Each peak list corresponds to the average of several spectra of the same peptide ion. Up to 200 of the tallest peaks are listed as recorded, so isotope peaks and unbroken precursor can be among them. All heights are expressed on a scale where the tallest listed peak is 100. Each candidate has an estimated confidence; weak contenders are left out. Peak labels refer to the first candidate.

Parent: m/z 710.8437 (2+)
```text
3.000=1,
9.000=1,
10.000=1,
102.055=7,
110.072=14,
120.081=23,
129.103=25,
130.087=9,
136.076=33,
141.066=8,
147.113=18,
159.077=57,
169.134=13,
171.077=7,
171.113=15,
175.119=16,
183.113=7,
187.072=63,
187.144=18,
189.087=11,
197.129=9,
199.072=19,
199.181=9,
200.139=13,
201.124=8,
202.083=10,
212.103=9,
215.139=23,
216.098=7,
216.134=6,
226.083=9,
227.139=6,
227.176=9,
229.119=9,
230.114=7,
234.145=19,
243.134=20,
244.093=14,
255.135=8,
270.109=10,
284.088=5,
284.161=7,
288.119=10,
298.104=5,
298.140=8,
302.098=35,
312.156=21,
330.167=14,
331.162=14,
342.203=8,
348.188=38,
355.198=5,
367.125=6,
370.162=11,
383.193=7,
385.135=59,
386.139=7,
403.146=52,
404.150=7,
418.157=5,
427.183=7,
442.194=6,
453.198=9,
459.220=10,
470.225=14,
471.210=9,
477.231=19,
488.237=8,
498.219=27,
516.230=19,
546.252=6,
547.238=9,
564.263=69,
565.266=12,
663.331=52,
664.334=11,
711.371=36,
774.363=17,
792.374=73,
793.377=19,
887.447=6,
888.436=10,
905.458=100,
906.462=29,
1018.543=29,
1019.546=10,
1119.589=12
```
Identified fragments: 147.113 -> y(1) +K, 234.145 -> y(2) +S, 348.188 -> y(3) +N, 477.231 -> y(4) +E, 564.263 -> y(5) +S, 663.331 -> y(6) +V, 792.374 -> y(7) +E, 905.458 -> y(8) +L, 1018.543 -> y(9) +L, 1119.589 -> y(10) +T, 187.072 -> b(2) +DA, 302.098 -> b(3) +D, 403.146 -> b(4) +T, 516.230 -> b(5) +L, 129.103 -> y(1)-H2O, 130.087 -> y(1)-NH3, 216.134 -> y(2)-H2O, 331.162 -> y(3)-NH3, 459.220 -> y(4)-H2O, 546.252 -> y(5)-H2O, 547.238 -> y(5)-NH3, 774.363 -> y(7)-H2O, 887.447 -> y(8)-H2O, 888.436 -> y(8)-NH3, 284.088 -> b(3)-H2O, 385.135 -> b(4)-H2O, 498.219 -> b(5)-H2O, 159.077 -> a(2), 488.237 -> a(5), 187.144 -> int TL-CO, 197.129 -> int TL-H2O, 199.181 -> int LL-CO, 201.124 -> int EV-CO, 202.083 -> int NS, 215.139 -> int TL, 216.098 -> int EN-CO, 226.083 -> int EN-H2O, 227.176 -> int LL, 229.119 -> int EV, 243.134 -> int LE, 244.093 -> int EN, 270.109 -> int ADT-H2O, 288.119 -> int ADT, 312.156 -> int DTL-H2O, 330.167 -> int DTL, 342.203 -> int LEV, 418.157 -> int SENS, 102.055 -> Imm-E, 386.139 -> b(4)-H2O+i, 404.150 -> b(4)+i, 565.266 -> y(5)+i, 664.334 -> y(6)+i, 793.377 -> y(7)+i, 906.462 -> y(8)+i, 1019.546 -> y(9)+i
Assignment: DADTLLEVSENSK, probability 0.99
Molecular formula: C58H97N15O26
Matched intensity: 78%
Residues whose order the peaks leave open: D1-A2

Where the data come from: Sample: Escherichia coli. The method of fragmentation was HCD.